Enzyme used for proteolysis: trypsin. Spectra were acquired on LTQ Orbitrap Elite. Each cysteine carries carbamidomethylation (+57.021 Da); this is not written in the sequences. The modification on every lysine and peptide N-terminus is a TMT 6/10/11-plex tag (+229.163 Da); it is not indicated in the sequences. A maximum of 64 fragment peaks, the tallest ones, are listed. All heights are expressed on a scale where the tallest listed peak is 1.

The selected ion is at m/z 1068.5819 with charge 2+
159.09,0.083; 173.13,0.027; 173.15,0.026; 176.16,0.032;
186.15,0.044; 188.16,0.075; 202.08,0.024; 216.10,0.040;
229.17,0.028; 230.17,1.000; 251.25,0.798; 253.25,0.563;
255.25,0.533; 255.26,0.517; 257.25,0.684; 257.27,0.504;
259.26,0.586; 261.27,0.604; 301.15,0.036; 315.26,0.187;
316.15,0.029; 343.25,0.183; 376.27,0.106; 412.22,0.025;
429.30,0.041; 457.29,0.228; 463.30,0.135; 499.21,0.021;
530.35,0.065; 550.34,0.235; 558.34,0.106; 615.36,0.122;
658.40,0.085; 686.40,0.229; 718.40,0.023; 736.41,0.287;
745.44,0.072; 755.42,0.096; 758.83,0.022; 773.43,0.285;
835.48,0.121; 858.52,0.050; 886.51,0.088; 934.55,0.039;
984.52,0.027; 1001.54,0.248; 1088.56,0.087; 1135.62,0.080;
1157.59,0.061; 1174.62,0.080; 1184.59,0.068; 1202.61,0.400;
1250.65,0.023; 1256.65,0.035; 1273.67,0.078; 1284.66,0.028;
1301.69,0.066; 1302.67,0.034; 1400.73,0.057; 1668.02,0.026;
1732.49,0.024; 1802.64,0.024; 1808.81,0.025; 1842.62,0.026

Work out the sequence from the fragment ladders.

The uncharged mass of the precursor at m/z 1068.5819 (2+) is 2135.149 Da.

y ladder, starting at 19.018 for water plus a proton, read from the C-terminus:
y1 376.27: +357.25 = K(+229.16)
y2 463.30: +87.03 = S
y3 550.34: +87.04 = S
y4 736.41: +186.07 = W
y5 835.48: +99.07 = V
y6 934.55: +99.07 = V
y8 1135.62: +201.07 = a gap that may be N + S (this step gives no order)
y9 1250.65: +115.03 = D
Step from the last y ion to MH+: 885.51 = a gap, left open

The b series is read from the N-terminus and starts from a proton (1.007):
b1 343.25: +342.24 = L/I with the terminal +229.16
b2 457.29: +114.04 = N
b3 558.34: +101.05 = T
b4 615.36: +57.02 = G
b5 686.40: +71.04 = A
b6 773.43: +87.03 = S
b7 886.51: +113.08 = L/I
b8 1001.54: +115.03 = D
b9 1088.56: +87.02 = S
b10 1202.61: +114.05 = N
b11 1301.69: +99.08 = V

Peptide matched to the spectrum: LNTGASIDSNVVWSSK, computed mass 2135.163 Da. Note that the steps do not separate L from I.

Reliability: 99%
Peak labels: 376.27 [y1], 463.30 [y2], 550.34 [y3], 736.41 [y4], 835.48 [y5], 934.55 [y6], 1135.62 [y8], 1250.65 [y9], 343.25 [b1], 457.29 [b2], 558.34 [b3], 615.36 [b4], 686.40 [b5], 773.43 [b6], 886.51 [b7], 1001.54 [b8], 1088.56 [b9], 1202.61 [b10], 1301.69 [b11], 718.40 [y4-18], 755.42 [b6-18], 1284.66 [b11-17], 315.26 [a1], 429.30 [a2], 530.35 [a3], 658.40 [a5], 745.44 [a6], 858.52 [a7], 1174.62 [a10], 216.10 [int(GAS)], 301.15 [int(SNV)], 316.15 [int(SID)], 159.09 [imm(W)], 230.17 [whole tag]